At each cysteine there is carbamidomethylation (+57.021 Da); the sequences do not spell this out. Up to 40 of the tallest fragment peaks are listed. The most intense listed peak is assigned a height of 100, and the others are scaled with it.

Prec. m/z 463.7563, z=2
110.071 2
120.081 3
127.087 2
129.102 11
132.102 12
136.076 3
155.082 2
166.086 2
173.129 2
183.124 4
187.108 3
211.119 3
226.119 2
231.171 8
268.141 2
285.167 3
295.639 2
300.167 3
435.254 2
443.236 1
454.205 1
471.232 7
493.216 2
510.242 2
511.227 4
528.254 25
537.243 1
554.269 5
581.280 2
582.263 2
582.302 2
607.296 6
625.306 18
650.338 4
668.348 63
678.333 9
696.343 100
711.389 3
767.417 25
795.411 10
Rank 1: QRGEGPAVL
Certainty: 99%
Calculated monoisotopic mass: 925.4981 Da | Intensity explained: 83% | Cleavages seen: 6 of 8 | Protein match: RNA helicase (ddx-17, Q9XUW5) | Location: 198-206 | Protein's organism: Caenorhabditis elegans | Cleavage: one end was not made by the enzyme | Residues whose order the peaks leave open: Q1-R2, G3-E4
Ions assigned: 127.09 is internal-GP-CO, 132.10 is y1, 155.08 is internal-GP, 226.12 is internal-GPA, 231.17 is y2, 268.14 is b2-NH3, 285.17 is b2, 443.24 is a4, 454.21 is b4-NH3, 471.23 is b4, 510.24 is b5-H2O, 511.23 is b5-NH3, 528.25 is b5, 607.30 is b6-H2O, 625.31 is b6, 668.35 is a7, 678.33 is b7-H2O, 696.34 is b7, 767.42 is a8, 795.41 is b8

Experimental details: The sample is from Caenorhabditis elegans. enzyme=chymotrypsin.